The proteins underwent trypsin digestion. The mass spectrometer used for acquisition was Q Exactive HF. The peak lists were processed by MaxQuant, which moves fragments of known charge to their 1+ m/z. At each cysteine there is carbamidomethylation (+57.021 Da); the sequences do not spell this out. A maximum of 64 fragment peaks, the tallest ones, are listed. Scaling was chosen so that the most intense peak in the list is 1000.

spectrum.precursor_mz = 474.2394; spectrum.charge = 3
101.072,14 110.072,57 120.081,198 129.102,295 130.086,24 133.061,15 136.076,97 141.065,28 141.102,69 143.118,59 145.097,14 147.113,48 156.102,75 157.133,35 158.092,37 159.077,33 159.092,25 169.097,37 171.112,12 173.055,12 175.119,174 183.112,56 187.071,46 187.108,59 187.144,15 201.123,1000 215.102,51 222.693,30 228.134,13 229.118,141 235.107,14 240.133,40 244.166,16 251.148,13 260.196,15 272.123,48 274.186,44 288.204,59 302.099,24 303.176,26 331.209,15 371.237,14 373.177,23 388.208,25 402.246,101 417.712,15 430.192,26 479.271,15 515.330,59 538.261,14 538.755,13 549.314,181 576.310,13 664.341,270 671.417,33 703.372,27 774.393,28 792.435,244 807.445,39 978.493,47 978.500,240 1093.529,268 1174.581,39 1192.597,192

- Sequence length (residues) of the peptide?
  Its length is 12 residues.

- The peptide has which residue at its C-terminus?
  It is arginine (R).

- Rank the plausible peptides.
  DIVDGEKDFQVR, 99%

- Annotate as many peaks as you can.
  201.123 a2 | 664.341 y5 | 1093.529 y9 | 792.435 y6 | 978.500 y8 | 120.081 imm(F) | 1192.597 y10 | 549.314 y4 | 175.119 y1 | 229.118 b2 | 402.246 y3 | 187.108 internal-VD-CO | 215.102 internal-VD | 272.123 internal-VDG | 187.071 internal-GE | 274.186 y2 | 1174.581 y10-H2O | 158.092 y1-NH3 | 159.077 internal-GE-CO | 430.192 internal-DGEK | 388.208 y6-NH3²⁺ | 302.099 internal-DGE | 538.261 y9-H2O²⁺ | 101.072 imm(Q) | 228.134 internal-QV | 538.755 y9-NH3²⁺ | 173.055 internal-DG